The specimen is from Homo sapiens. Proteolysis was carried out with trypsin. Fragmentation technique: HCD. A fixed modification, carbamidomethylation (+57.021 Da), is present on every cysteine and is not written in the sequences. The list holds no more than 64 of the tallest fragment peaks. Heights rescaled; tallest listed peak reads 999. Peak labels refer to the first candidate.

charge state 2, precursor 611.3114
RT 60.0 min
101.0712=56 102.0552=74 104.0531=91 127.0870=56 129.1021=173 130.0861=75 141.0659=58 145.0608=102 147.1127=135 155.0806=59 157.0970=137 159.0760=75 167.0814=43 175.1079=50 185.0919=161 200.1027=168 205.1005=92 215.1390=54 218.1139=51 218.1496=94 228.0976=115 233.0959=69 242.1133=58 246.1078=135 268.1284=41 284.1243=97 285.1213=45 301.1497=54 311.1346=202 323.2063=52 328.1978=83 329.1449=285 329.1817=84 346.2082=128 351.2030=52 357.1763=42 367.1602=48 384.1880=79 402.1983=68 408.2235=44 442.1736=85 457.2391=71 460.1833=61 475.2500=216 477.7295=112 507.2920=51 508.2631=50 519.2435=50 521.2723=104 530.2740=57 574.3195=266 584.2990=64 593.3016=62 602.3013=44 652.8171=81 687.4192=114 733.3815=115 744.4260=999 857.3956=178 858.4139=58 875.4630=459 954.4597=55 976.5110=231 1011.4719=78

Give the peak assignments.
147.1127 y1 +K
218.1496 y2 +A
346.2082 y3 +Q
475.2500 y4 +E
574.3195 y5 +V
744.4260 y7 +GL
875.4630 y8 +M
976.5110 y9 +T
145.0608 b2 +SG
246.1078 b3 +T
129.1021 y1-H2O
130.0861 y1-NH3
328.1978 y3-H2O
329.1817 y3-NH3
457.2391 y4-H2O
530.2740 y10-H2O++
228.0976 b3-H2O
329.1449 b4-H2O
460.1833 b5-H2O
218.1139 a3
602.3013 precursor-H2O++
141.0659 internal GT-H2O
159.0760 internal GT
200.1027 internal QA
205.1005 internal TM-CO
233.0959 internal TM
357.1763 internal VEQ
101.0712 Imm-Q
102.0552 Imm-E
104.0531 Imm-M

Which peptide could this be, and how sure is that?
{"SGTTMGLVEQAK": "high"}

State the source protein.
Calcium/calmodulin-dependent protein kinase type II subunit beta (CAMK2B, Q13554), residues 331 to 342.